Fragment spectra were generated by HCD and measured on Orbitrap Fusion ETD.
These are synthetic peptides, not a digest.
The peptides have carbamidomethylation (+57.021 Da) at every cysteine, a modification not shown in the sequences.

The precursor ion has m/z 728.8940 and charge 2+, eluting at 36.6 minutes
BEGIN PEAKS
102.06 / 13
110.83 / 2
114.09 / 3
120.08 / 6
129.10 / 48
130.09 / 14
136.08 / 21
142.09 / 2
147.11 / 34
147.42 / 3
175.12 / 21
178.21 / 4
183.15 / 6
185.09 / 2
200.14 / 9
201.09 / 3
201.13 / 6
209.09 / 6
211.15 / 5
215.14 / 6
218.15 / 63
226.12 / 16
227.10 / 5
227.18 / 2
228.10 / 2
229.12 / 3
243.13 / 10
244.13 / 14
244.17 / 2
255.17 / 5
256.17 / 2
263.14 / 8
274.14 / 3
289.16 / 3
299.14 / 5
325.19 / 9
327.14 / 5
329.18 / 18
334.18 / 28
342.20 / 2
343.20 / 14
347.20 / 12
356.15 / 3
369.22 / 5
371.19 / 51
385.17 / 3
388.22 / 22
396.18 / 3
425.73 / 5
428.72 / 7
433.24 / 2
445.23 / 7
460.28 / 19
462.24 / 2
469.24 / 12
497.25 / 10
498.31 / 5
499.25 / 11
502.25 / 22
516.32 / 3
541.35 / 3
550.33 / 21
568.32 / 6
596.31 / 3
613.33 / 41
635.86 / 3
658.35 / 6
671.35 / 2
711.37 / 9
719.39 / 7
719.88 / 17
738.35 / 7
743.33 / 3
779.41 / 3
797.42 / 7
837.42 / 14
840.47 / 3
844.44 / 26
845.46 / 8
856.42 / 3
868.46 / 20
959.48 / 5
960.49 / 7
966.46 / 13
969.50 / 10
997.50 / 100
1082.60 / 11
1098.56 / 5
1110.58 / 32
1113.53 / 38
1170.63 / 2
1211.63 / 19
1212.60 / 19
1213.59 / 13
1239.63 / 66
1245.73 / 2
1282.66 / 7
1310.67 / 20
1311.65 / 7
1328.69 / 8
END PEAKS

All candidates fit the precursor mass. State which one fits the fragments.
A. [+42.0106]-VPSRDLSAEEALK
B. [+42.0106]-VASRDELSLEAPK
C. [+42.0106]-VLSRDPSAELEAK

Select C ([+42.0106]-VLSRDPSAELEAK). Matching the b and y ions to the spectrum gives 9 for A, 6 for B and 19 for C.

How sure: probable, 85%
Marked peaks: 102.06 E immonium; 114.09 a1; 129.10 y1-18; 130.09 y1-17; 142.09 b1; 147.11 y1; 185.09 internal-PS; 200.14 y2-18; 201.09 internal-AE; 201.13 y2-17; 215.14 internal-EL-28; 218.15 y2; 227.18 a2; 243.13 internal-EL; 255.17 b2; 329.18 y3-18; 342.20 b3; 347.20 y3; 385.17 internal-PSAE; 425.73 b8-18^2+; 460.28 y4; 498.31 b4; 499.25 b9^2+; 596.31 b5-17; 613.33 b5; 658.35 y12^2+; 719.88 precursor-18^2+; 779.41 b7-18; 797.42 b7; 840.47 a8; 844.44 y8; 845.46 y8 13C; 868.46 b8; 959.48 y9; 969.50 a9; 997.50 b9; 1082.60 a10; 1098.56 y10-17; 1110.58 b10; 1211.63 a11; 1239.63 b11; 1282.66 a12; 1310.67 b12